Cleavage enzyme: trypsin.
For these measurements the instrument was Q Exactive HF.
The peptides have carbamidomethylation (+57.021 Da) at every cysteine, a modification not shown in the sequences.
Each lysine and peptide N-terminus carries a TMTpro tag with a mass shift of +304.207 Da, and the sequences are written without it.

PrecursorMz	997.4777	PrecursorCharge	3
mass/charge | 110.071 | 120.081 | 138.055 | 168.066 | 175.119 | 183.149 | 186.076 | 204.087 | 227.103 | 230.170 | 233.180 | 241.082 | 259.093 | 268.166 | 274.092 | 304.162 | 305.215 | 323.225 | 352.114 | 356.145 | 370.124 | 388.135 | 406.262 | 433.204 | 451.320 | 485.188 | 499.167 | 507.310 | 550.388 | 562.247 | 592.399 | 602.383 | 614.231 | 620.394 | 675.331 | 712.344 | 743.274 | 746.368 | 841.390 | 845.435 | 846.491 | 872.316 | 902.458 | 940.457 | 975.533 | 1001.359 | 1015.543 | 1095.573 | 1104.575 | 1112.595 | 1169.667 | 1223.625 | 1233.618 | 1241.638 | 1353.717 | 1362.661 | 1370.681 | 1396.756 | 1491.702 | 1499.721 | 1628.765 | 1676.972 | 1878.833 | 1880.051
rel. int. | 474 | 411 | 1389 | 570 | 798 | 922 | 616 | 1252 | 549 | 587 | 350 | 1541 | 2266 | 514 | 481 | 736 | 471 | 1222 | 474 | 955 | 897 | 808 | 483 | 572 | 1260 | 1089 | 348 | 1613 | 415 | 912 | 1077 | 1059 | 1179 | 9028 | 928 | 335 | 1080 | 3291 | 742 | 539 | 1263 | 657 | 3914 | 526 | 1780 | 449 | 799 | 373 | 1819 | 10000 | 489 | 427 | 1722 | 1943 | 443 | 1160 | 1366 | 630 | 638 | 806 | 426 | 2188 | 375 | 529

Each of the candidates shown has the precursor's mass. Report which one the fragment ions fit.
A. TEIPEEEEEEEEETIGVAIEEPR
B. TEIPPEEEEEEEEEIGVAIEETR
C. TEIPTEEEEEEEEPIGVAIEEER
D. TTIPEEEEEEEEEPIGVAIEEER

TTIPEEEEEEEEEPIGVAIEEER, choice D. The matched b and y ions number 2 for A, 2 for B, 22 for C and 24 for D.

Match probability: 99%
Assignments: 175.119 y1+, 227.103 int. PE, 241.082 int. EE-H2O, 259.093 int. EE, 268.166 int. PIG, 304.162 y2+, 305.215 intact tag, 356.145 int. PEE, 370.124 int. EEE-H2O, 388.135 int. EEE, 406.262 b1+, 433.204 y3+, 485.188 int. PEEE, 507.310 b2+, 562.247 y4+, 592.399 a3+, 602.383 b3-H2O+, 614.231 int. PEEEE, 620.394 b3+, 675.331 y5+, 743.274 int. PEEEEE, 746.368 y6+, 845.435 y7+, 846.491 b5+, 902.458 y8+, 975.533 b6+, 1015.543 y9+, 1095.573 y10-NH3+, 1104.575 b7+, 1112.595 y10+, 1223.625 y11-H2O+, 1233.618 b8+, 1241.638 y11+, 1362.661 b9+, 1370.681 y12+, 1491.702 b10+, 1499.721 y13+, 1628.765 y14+, 1878.833 b13+